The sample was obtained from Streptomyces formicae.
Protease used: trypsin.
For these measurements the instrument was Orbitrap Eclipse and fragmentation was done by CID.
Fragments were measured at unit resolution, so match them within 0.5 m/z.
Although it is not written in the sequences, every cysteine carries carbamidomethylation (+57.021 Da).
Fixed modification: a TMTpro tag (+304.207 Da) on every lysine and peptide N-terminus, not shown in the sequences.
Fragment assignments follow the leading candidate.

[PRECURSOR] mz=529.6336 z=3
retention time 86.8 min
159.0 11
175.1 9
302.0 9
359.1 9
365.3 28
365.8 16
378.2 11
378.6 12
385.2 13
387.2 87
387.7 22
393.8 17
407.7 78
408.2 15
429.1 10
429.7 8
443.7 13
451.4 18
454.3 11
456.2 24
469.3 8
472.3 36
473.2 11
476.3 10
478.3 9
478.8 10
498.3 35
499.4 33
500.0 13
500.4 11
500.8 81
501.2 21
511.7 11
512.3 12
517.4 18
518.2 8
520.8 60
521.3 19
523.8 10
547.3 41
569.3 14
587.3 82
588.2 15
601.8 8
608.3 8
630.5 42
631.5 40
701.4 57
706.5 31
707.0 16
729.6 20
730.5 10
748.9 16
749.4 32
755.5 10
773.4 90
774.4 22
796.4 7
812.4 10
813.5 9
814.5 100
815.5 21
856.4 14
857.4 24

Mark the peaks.
y1 = 175.1 | y3 = 385.2 | y4 = 472.3 | y5 = 587.3 | y6 = 773.4 | y6^2+ = 387.2 | y7^2+ = 443.7 | y9^2+ = 520.8 | b2 = 547.3 | b4 = 701.4 | b5 = 814.5 | b5^2+ = 407.7 | b6^2+ = 500.8 | b8^2+ = 601.8 | b10^2+ = 707.0 | y4-H2O = 454.3 | b5-H2O = 796.4 | prec-H2O^3+ = 523.8 | Imm-W = 159.0 | y4 iso1 = 473.2 | y5 iso1 = 588.2 | y6 iso1 = 774.4 | b5 iso1 = 815.5

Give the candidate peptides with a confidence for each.
LEPGLWDSPLR (confidence 99%)

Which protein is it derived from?
Glutathione hydrolase proenzyme (KY5_6696, A0A291QJS0), residues 523 to 533.